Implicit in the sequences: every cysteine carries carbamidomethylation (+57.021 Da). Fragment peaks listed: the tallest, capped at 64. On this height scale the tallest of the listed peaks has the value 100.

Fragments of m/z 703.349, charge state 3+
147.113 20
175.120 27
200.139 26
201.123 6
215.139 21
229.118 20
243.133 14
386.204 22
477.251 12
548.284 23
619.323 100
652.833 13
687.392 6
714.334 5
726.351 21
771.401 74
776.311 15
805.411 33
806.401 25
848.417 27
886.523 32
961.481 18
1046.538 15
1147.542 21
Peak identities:
| m/z | ion |
|---|---|
| 147.11 | y1+ |
| 200.14 | a2+ |
| 201.12 | y2-NH3+ |
| 215.14 | LE-CO internal |
| 229.12 | ID internal |
| 243.13 | LE internal |
| 386.20 | b4+ |
| 477.25 | y4+ |
| 548.28 | y5+ |
| 619.32 | y6+ |
| 848.42 | b8+ |
| 961.48 | b9+ |
| 1147.54 | b11+ |
Candidate: QVTGYGLEIDADNIAACVAK
Certainty: probable
Mods: only the fixed ones | Molecular formula: C90H146N24O32S | Theoretical neutral mass: 2107.0256 Da | Explained intensity: 55% | Bonds covered: 8 of 19 | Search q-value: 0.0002 | Protein: Methionine biosynthesis protein MetW (metW, Q88CT2) | Measured neutral mass: 2107.025 Da

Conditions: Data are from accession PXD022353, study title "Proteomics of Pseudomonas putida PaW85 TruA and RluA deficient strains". In terms of species, the sample is from Pseudomonas putida KT2440. Sample details: strain: PaW85 (KT2440 isogenic); material: whole cells; genotype: rluA deletion; medium: M9 glucose + casamino acids; time: mid-log phase. Digestion of the proteins employed trypsin. Which instrument? LTQ Orbitrap XL.